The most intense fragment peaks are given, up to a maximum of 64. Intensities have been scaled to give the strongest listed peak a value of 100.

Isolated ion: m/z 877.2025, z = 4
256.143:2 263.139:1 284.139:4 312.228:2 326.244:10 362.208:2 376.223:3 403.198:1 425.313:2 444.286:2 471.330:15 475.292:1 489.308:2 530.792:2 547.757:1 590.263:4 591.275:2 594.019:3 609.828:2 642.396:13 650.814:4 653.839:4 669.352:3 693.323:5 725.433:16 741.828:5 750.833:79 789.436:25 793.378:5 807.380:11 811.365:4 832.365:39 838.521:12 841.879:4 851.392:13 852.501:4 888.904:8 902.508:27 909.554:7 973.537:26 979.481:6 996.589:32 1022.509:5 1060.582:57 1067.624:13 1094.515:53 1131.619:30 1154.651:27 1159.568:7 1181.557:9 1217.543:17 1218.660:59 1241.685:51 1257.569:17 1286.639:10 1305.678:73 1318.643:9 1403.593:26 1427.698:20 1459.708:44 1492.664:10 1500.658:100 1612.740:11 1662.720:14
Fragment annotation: y13 1305.68, y12 1218.66, y10 1060.58, y13-CH4SO 1241.69, y26^2 1459.71, y10-CH4SO 996.59, y11 1131.62, y12-CH4SO 1154.65, y8 902.51, y9 973.54, y7 789.44, y7-CH4SO 725.43, y4 471.33, y11-CH4SO 1067.62, y6 642.40, b3 326.24, y9-CH4SO 909.55, y12^2 609.83, y10^2 530.79, b4 425.31, internal VVY 362.21, internal LVV 312.23, internal LVVY 475.29
Best candidate: LLVVYPWTQRYFDSFGDLSSASAIM(ox)GNPKVK, probability 90%
Modified residues: oxidation on M25 | Formula: C162H245N39O46S | Mass error: +1.6 ppm | Share of listed intensity explained: 50% | Measured neutral mass: 3504.781 Da | Order not shown by the fragments: L1-V3, P6-L18, G26-N27, P28-K31

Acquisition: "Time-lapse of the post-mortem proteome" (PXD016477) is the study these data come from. The material is from Mus musculus. Sample conditions: strain: CBB6F1; material: mandible (dentary); genotype: wild type; treatment: post-mortem at 21 °C; time: 24 h post-mortem. Proteolysis: trypsin. Measurements were performed with Q Exactive as the instrument.